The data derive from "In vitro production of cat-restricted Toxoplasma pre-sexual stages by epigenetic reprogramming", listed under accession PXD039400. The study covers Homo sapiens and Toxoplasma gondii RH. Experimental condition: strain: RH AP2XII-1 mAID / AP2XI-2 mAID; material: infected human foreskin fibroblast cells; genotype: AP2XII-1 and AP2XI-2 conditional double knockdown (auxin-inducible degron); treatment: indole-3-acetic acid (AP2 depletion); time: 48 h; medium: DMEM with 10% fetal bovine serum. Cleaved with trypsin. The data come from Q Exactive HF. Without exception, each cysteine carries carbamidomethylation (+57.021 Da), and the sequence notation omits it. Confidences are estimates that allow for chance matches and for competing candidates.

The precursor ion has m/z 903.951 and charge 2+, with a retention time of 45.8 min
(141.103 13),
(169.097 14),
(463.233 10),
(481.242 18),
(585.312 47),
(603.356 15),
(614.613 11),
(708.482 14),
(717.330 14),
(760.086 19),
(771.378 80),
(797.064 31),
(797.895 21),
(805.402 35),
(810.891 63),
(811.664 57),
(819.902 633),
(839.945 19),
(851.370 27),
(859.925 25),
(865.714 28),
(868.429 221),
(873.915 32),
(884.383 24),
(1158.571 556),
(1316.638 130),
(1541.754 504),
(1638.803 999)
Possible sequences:
  APPPQGTPQQGYPQGGAR, highly likely, 90%
Modifications: none | Chemical formula: C78H119N25O25 | Theoretical neutral mass: 1805.8809 Da | Bonds covered: 7 of 17 | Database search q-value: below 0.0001 | From protein: Emp24/gp25L/p24 family protein (BN1205_094830, B6KAE3) | Location: 189-206 | Protein's organism: Toxoplasma gondii | Measured neutral mass: 1805.887 Da | Order not shown by the fragments: P4-Q5, G6-T7, P8-Q10, G11-Y12, P13-R18
Annotation:
ion	m/z
y6	585.312
y8 +GY	805.402
y11 +PQQ	1158.571
y13 +GT	1316.638
y15 +PQ	1541.754
y15^2+	771.378
y16 +P	1638.803
y16^2+	819.902
y17^2+ +P	868.429
b2 +AP	169.097
y16-H2O^2+	810.891
y17-NH3^2+	859.925
a2	141.103
internal PPQGT	481.242